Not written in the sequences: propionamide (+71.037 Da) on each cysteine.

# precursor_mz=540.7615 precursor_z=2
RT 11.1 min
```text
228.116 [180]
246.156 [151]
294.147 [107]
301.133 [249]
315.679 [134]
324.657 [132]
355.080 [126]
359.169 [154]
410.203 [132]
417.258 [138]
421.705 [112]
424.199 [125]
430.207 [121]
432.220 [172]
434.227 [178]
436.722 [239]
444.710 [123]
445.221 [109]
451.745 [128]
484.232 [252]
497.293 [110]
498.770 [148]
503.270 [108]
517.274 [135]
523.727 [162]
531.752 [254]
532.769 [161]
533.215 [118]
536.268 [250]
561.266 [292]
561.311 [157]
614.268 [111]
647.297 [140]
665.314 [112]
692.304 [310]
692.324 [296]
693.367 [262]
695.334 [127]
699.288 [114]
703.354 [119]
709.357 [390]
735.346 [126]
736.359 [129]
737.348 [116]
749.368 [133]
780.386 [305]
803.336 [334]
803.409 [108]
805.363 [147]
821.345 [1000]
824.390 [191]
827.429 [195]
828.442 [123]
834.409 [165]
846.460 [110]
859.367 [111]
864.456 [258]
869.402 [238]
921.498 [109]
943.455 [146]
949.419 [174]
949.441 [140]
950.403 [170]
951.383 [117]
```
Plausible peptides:
#1 HYAFQTEGK | 0.95
Theoretical neutral mass: 1079.5036 Da
Intensity explained: 18%
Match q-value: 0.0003
Peptide ends: one end was not made by the enzyme
Order not fixed by the main ion series: F4-Q5, T6-K9
Ion assignments: 434.227 = y4, 709.357 = y6, 780.386 = y7, 943.455 = y8, 301.133 = b2, 647.297 = b5, 692.324 = y6-NH3, 859.367 = b7-H2O, 531.752 = p-H2O++

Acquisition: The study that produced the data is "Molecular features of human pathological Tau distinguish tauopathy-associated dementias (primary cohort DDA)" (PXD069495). The sample was obtained from Homo sapiens. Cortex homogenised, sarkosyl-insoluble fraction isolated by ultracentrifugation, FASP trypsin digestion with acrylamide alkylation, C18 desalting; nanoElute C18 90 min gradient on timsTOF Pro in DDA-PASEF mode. Sample conditions: material: cerebral cortex; clinical group: Alzheimer disease; extract: sarkosyl-insoluble fraction. The digest was prepared with trypsin. The measurements were made on timsTOF Pro.